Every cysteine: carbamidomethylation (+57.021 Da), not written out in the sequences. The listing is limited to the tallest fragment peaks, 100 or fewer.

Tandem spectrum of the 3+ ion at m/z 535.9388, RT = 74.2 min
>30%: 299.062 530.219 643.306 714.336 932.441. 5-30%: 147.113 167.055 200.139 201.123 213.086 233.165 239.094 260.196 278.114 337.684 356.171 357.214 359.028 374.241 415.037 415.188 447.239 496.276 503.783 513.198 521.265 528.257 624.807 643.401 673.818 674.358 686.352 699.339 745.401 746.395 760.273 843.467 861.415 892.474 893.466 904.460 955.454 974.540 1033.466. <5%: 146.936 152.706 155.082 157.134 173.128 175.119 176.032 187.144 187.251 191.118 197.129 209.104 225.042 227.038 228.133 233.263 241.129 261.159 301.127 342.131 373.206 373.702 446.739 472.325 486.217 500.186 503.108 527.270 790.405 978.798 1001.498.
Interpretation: REEDLAFAHYNLK (almost certain, 99%)
Chemical formula: C72H108N20O22; Mass error: -0.1 ppm; Backbone bonds with an ion: 9 of 12; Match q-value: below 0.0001; Taxon: Bdellovibrio bacteriovorus; Measured neutral mass: 1604.795 Da
Labelled peaks:
- y1, 147.113
- internal NL-CO, 200.139
- internal AH, 209.104
- internal NL, 228.133
- y2, 260.196
- internal YN, 278.114
- y5++, 337.684
- internal FAH, 356.171
- y3-NH3, 357.214
- y6++, 373.206
- y3, 374.241
- b3, 415.188
- y7++, 446.739
- b4-NH3, 513.198
- internal HYNL, 528.257
- b4, 530.219
- b5, 643.306
- b11++, 673.818
- y5, 674.358
- a6, 686.352
- b6, 714.336
- y6, 745.401
- b7, 861.415
- y7, 892.474
- b8, 932.441

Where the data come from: The sample: organism: Bdellovibrio bacteriovorus; material: cells; extract: whole cell extract; method: Q Exactive, HCD, 120 min gradient. Protease for the digest: trypsin. Tandem mass spectra were obtained by HCD.